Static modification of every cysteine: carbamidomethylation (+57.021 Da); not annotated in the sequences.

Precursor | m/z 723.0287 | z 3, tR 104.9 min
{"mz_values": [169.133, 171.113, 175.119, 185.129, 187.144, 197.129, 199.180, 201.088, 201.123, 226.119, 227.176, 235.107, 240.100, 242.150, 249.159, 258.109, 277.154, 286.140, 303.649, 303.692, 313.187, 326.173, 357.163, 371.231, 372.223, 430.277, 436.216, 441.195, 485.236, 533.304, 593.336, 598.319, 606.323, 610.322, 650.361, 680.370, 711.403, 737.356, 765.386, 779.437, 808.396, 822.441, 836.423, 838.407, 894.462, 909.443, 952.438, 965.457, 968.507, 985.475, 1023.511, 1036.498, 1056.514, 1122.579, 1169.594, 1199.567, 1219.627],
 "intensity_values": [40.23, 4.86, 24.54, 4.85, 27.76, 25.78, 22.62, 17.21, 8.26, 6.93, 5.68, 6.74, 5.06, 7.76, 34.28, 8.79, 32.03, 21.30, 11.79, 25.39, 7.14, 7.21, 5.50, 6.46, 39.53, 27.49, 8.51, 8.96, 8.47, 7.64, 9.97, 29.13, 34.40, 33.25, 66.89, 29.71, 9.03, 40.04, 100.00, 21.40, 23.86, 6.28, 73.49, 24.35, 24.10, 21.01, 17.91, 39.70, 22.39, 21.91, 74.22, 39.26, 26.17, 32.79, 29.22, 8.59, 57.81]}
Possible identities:
  IGDIGAAIQEYAEAN[+0.9840]GYGVVR [confident, 99%]
PTMs: deamidation on N15
Calculated monoisotopic mass: 2166.0593 Da
Precursor error: +2.3 ppm
Bonds covered: 13 of 20
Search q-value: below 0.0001
Protein: Methionine aminopeptidase (map, A0AAX1K346)
Organism: Streptococcus mutans
Order taken from the database: I1-G2, I4-A7, Q9-E10, G18-V20
Fragment annotation: 175.119 = y1 +R, 430.277 = y4 +GVV, 593.336 = y5 +Y, 650.361 = y6 +G, 765.386 = y7 +N[+0.9840], 836.423 = y8 +A, 965.457 = y9 +E, 1036.498 = y10 +A, 1199.567 = y11 +Y, 171.113 = b2 +IG, 286.140 = b3 +D, 598.319 = b7, 711.403 = b8 +I, 968.507 = b10 +QE, 822.441 = b9-17, 242.150 = int(IGA), 313.187 = int(AIQ)

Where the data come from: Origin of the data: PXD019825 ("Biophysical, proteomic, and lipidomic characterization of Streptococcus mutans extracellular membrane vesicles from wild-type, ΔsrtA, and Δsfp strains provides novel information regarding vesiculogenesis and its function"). Material from Streptococcus mutans serotype C was analysed. Enzymatic digestion was performed using trypsin. Note that the instrument was Q Exactive HF.